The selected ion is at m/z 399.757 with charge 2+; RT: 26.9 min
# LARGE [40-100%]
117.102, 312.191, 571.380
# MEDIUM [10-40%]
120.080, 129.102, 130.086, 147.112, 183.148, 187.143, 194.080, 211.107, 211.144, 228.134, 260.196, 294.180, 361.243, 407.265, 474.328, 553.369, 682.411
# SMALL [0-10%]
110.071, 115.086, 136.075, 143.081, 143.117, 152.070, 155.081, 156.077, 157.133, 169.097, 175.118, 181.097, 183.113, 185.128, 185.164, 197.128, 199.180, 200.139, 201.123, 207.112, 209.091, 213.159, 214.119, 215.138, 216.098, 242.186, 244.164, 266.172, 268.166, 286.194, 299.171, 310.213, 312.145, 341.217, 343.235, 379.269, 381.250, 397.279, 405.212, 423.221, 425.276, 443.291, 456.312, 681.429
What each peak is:
mz,ion
147.112,y1 +K
260.196,y2 +L
361.243,y3 +T
474.328,y4 +L
571.380,y5 +P
286.194,y5 2+
228.134,b2 +VQ
129.102,y1-H2O
130.086,y1-NH3
242.186,y2-H2O
343.235,y3-H2O
456.312,y4-H2O
553.369,y5-H2O
681.429,y6-H2O
682.411,y6-NH3
341.217,y6-H2O 2+
211.107,b2-NH3
200.139,a2
183.148,internal-PL-CO
187.143,internal-LT-CO
197.128,internal-LT-H2O
211.144,internal-PL
215.138,internal-LT
294.180,internal-PLT-H2O
312.191,internal-PLT
425.276,internal-PLTL
Putative peptide: VQPLTLK
How sure: 98%
Explained intensity: 67%
Backbone bonds with an ion: 5 of 6
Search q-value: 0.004

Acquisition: Sampled organism(s): Homo sapiens. RIPA lysis, anti-FLAG M2 bead immunoprecipitation, FASP trypsin digestion; nanoLC (C18, 60 min gradient) on Orbitrap Exploris 480 with FAIMS (-40/-60 V), DDA HCD, label-free. The sample: strain: A549; material: cell lysate immunoprecipitate; genotype: FGFR3 overexpression; extract: anti-FLAG immunoprecipitation. Digestion protease: trypsin. MS2 spectra: HCD, acquired on Orbitrap Exploris 480.